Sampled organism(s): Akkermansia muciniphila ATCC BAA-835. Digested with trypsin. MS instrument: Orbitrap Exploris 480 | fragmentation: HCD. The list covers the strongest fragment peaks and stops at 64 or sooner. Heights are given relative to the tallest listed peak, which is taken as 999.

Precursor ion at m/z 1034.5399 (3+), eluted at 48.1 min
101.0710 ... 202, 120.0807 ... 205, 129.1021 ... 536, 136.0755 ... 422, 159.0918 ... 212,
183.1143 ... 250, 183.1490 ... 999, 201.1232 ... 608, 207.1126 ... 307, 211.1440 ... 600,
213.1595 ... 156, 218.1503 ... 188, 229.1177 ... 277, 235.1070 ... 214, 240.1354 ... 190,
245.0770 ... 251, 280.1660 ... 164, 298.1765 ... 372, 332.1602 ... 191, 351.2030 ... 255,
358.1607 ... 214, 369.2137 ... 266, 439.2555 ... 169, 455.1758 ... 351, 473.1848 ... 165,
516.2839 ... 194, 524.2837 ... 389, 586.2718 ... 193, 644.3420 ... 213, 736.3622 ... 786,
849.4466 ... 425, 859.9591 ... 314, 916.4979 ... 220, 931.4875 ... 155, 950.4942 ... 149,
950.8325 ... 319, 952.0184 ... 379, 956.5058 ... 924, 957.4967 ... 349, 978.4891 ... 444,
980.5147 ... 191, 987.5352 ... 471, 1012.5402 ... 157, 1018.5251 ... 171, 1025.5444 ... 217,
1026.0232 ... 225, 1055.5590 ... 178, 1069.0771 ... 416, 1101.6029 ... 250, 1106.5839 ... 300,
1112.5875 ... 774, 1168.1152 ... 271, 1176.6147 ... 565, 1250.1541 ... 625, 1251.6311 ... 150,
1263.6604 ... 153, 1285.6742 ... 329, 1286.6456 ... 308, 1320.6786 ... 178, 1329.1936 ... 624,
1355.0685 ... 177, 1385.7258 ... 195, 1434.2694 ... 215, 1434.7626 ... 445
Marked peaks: y4+ (524.2837), y6+ (736.3622), y7+ (849.4466), y8+ (978.4891), y9+ (1106.5839), y12+ (1434.7626), y15++ (859.9591), y16++ (916.4979), y17++ (952.0184), y18++ (987.5352), y19++ (1069.0771), y20++ (1112.5875), y21++ (1176.6147), y22++ (1250.1541), y23++ (1285.6742), y24++ (1329.1936), y25++ (1385.7258), y26+++ (956.5058), b2+ (235.1070), b3+ (332.1602), y24-NH3++ (1320.6786), a2+ (207.1126), int. LS-H2O (183.1143), int. PL-CO (183.1490), int. LS (201.1232), int. PL (211.1440), int. PLS-H2O (280.1660), int. PLS (298.1765), int. APLS (369.2137), int. PLSAF (516.2839), int. PLSAFQ (644.3420), immonium Q (101.0710), immonium F (120.0807), immonium Y (136.0755)
Assignment: YAPLSAFQSYAALGNLTNLKELPDYVSR
Probability correct: 0.99
Alternative assignments: none found
Chemical formula: C142H217N35O43
Precursor mass error: +3.5 ppm
Intensity explained: 67%
Backbone bonds with an ion: 18 of 27
Protein match: Alpha-2-macroglobulin domain protein (Amuc_1565, B2ULJ9)
Protein's organism: Akkermansia muciniphila